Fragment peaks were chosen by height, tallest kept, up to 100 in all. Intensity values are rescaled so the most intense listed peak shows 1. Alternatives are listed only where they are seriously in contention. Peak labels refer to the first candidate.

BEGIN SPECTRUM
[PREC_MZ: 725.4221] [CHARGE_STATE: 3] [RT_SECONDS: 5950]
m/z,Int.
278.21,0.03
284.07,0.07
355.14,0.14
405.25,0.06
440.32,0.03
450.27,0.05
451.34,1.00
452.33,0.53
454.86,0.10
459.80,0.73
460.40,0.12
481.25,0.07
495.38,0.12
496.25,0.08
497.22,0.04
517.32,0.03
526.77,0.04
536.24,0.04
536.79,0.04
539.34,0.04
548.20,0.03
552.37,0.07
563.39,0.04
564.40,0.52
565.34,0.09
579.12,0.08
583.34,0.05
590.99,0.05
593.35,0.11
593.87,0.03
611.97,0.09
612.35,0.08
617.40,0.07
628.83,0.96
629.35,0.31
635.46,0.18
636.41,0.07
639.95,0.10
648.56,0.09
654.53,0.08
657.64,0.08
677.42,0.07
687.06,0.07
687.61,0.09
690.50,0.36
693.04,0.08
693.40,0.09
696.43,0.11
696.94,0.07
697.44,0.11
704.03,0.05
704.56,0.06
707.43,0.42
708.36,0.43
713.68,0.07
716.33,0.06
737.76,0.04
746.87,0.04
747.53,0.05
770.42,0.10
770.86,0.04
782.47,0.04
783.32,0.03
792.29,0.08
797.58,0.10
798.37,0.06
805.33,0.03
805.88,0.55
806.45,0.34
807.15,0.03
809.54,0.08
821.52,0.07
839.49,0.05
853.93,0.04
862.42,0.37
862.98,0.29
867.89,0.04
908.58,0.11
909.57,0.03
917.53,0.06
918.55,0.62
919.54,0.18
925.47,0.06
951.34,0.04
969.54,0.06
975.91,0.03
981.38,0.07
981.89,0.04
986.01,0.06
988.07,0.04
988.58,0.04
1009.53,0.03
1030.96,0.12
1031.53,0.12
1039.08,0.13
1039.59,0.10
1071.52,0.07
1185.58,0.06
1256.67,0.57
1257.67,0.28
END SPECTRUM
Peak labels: y1 +K(tmtpro) = 451.34, y2 +L = 564.40, y3 +A = 635.46, y4 +W = 821.52, y5 +P = 918.55, y5++ = 459.80, y6++ +A = 495.38, y7++ +N = 552.37, b2 +(tmtpro)-LV = 517.32, b4 +EY = 809.54, b5 +V = 908.58, b5++ = 454.86, b6 +Y = 1071.52, b7 +N = 1185.58, b7++ = 593.35, b8 +A = 1256.67, b8++ = 628.83, b9++ +P = 677.42, b10++ +W = 770.42, b11++ +A = 805.88, b12++ +L = 862.42, y3-H2O = 617.40, y2 isotope = 565.34, y3 isotope = 636.41, b5 isotope = 909.57, y5 isotope = 919.54, b8 isotope = 1257.67
Peptide call: (tmtpro)-LVEYVYNAPWALK(tmtpro) 0.99
Modifications: a TMTpro tag on the N-terminus and a TMTpro tag on K13
Molecular formula: C93[13C]14H162N18[15N]4O25
Error: +0.6 ppm
Share of listed intensity explained: 51%
Cleavages seen: 10 of 12
Organism: Streptomyces formicae
Order taken from the database: L1-V2, E3-Y4

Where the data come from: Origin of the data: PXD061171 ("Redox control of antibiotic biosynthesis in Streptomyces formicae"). Organism: Streptomyces formicae. The sample: material: whole-cell biomass; medium: SFM agar; time: 5 days growth. Proteins were proteolysed with trypsin. Acquisition details: instrument Orbitrap Eclipse, fragmentation CID. Expect fragment mass errors of up to 0.5 m/z.